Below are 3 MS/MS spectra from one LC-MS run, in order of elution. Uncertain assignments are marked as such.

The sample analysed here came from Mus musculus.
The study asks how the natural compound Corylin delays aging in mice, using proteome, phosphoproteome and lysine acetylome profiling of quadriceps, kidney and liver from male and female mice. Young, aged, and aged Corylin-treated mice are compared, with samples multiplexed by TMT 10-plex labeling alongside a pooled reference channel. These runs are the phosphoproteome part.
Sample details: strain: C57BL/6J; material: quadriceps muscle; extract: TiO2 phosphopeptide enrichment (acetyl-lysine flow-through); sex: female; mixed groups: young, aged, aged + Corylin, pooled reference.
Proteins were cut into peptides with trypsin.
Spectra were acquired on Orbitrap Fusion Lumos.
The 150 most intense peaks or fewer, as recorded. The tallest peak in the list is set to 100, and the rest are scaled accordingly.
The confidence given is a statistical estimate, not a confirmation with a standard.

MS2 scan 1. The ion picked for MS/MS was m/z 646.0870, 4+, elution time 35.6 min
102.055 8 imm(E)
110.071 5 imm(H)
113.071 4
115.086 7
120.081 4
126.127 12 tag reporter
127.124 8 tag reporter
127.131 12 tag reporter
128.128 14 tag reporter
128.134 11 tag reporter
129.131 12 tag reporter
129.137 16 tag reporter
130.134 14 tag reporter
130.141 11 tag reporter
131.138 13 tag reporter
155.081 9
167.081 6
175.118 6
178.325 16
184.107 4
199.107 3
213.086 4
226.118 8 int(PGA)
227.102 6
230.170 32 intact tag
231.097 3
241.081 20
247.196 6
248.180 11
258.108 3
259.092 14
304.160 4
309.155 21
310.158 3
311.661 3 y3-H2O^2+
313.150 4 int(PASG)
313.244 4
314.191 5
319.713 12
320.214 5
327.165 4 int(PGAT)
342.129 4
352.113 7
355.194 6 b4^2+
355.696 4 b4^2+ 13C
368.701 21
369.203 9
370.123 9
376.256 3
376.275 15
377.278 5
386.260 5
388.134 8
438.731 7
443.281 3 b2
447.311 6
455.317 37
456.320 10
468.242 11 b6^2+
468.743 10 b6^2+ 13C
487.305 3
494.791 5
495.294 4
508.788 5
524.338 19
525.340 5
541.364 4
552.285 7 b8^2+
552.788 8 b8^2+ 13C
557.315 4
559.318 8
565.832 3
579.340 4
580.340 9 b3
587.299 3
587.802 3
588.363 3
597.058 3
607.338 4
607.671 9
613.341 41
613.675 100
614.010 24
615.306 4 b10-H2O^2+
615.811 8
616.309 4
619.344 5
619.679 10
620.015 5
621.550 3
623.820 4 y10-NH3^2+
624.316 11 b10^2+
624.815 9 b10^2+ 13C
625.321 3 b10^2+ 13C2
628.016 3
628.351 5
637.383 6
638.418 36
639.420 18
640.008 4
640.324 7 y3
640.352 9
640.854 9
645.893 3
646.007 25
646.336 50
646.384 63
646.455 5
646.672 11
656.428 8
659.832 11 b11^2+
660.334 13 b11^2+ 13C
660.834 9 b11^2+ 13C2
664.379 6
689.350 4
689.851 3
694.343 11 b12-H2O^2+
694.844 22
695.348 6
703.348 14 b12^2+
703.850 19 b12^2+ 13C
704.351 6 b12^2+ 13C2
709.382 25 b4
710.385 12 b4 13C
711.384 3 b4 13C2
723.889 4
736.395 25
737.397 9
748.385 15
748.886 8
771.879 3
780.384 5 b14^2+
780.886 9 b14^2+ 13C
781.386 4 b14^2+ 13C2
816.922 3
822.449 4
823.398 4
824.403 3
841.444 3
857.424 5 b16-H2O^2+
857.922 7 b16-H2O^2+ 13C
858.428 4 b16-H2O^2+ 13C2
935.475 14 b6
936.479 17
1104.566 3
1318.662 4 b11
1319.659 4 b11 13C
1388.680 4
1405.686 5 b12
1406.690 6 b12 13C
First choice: (+229.16)-VNHEPEPASGASPGATIPK(+229.16)S(+79.97)P
Probability: 0.25
Lower-ranked matches: (+229.16)-VNHEPEPASGASPGAT(+79.97)IPK(+229.16)SP - 0.15

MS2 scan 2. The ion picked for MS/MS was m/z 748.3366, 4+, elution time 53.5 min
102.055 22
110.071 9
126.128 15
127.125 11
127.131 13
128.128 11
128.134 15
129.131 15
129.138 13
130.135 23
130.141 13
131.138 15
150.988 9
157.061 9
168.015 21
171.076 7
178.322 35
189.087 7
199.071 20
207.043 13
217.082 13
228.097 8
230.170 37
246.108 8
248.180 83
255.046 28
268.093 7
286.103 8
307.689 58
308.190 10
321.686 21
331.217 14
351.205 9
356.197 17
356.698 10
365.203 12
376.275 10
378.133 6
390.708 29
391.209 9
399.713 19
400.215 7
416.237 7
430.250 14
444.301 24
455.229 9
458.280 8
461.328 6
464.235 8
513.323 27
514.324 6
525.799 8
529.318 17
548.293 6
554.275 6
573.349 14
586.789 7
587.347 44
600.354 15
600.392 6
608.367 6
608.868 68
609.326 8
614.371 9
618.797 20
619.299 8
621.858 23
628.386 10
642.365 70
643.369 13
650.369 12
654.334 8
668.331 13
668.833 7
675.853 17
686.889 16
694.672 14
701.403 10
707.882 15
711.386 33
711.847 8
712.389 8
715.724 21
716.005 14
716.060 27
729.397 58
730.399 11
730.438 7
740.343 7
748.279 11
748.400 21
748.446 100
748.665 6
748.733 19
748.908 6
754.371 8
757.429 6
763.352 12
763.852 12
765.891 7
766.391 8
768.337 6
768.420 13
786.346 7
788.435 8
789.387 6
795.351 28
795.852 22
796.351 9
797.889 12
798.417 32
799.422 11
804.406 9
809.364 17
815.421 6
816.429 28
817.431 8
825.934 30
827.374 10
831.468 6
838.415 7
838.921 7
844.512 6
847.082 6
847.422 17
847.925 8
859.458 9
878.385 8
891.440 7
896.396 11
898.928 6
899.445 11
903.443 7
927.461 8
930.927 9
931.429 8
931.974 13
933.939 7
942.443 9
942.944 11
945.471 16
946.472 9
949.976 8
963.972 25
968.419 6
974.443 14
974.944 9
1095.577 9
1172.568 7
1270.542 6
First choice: no confident match

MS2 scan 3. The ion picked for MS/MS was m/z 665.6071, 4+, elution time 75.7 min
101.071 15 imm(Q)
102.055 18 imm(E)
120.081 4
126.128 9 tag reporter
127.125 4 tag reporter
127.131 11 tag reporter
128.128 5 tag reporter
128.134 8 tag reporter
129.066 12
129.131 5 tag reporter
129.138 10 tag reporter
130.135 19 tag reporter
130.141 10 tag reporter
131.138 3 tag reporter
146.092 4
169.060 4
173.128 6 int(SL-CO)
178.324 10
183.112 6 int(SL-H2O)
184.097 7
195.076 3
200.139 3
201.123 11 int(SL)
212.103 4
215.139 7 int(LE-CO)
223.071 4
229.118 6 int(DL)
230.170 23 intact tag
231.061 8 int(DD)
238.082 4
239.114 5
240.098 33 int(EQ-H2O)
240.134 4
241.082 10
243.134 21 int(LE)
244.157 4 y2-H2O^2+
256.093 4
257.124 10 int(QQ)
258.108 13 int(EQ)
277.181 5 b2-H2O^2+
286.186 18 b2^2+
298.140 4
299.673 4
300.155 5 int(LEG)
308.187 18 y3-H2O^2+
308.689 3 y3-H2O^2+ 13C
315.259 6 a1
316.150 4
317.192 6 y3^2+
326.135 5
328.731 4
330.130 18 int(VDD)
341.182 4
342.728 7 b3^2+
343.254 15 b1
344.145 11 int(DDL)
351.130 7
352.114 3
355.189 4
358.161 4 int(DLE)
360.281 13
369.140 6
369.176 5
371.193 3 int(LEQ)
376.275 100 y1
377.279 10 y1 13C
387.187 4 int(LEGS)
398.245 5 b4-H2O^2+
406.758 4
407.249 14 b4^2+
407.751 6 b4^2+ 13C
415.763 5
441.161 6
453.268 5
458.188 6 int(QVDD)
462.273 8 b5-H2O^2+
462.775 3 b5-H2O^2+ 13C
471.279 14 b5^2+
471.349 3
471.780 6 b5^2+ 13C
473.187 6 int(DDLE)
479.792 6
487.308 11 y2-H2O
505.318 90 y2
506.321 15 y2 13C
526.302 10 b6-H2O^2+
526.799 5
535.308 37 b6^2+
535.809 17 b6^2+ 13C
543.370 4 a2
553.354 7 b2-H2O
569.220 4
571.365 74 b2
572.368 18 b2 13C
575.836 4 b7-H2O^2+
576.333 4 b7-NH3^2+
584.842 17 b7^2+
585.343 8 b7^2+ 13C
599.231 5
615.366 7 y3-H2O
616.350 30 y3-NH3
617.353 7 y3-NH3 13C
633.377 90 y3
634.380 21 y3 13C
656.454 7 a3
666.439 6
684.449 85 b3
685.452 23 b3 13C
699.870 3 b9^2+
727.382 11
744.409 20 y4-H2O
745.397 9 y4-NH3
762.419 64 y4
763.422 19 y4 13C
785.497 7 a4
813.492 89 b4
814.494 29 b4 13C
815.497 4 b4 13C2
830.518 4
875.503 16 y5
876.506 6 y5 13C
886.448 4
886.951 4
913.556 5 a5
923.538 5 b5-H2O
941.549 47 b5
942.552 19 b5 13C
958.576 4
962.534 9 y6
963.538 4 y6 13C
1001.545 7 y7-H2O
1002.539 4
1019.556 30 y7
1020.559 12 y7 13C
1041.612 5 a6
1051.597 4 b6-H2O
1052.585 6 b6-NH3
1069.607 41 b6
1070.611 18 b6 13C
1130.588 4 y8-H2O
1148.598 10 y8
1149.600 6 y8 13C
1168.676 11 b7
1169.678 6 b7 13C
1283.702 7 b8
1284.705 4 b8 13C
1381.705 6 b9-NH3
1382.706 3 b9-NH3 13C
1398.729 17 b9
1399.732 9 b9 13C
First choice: (+229.16)-IK(+100.02)LEQQVDDLEGSLEQEK(+229.16)
Probability: 0.90
Mods: a TMT 6/10/11-plex tag on the N-terminus, succinylation on K2 and a TMT 6/10/11-plex tag on K18
Precursor error: -0.5 ppm
Explained intensity: 88%
Backbone bonds with an ion: 17 of 17